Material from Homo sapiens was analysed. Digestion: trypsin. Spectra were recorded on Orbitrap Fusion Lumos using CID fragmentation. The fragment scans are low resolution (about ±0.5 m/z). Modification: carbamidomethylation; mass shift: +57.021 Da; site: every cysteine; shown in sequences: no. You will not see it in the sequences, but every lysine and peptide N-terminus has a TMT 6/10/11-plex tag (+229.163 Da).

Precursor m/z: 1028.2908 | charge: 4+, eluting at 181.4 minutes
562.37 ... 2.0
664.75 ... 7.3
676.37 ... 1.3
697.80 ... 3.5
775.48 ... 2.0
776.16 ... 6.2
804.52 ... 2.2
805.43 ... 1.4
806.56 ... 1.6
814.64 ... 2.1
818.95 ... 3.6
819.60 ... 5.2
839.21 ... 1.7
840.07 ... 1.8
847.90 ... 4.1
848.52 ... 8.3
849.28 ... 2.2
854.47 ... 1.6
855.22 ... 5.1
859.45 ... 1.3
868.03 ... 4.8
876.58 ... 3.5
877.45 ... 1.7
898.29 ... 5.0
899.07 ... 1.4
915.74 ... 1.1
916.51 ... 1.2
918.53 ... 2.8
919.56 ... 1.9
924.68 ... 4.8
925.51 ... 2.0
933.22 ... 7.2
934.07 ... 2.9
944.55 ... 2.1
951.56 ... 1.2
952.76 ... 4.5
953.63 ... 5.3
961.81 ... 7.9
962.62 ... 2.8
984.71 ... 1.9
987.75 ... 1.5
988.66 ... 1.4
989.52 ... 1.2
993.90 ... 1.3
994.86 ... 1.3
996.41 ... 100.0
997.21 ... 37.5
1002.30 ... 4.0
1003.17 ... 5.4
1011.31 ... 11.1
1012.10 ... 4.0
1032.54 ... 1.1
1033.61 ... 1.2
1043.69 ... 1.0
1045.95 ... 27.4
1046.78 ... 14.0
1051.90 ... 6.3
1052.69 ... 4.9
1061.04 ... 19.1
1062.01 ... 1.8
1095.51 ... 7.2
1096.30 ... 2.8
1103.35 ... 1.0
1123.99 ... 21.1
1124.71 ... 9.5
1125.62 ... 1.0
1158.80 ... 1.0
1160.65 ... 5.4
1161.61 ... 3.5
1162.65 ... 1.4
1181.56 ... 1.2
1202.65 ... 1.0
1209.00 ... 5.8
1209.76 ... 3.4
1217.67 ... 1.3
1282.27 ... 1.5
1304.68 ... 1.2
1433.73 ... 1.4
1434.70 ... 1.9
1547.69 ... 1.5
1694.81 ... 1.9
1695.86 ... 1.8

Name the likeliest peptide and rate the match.
#1 GAGFNQNNGAGSENFGLGVVPVSASPSSVEVHPVLEK, probability 99%

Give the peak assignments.
814.64 y5+, 775.48 y12++, 818.95 y13++, 996.41 y17++, 1045.95 y18++, 1123.99 y20++, 1209.00 y22++, 562.37 b4+, 804.52 b6+, 918.53 b7+, 1160.65 b10+, 1011.31 b19++, 805.43 b6+ isotope, 919.56 b7+ isotope

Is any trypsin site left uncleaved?
Zero missed sites.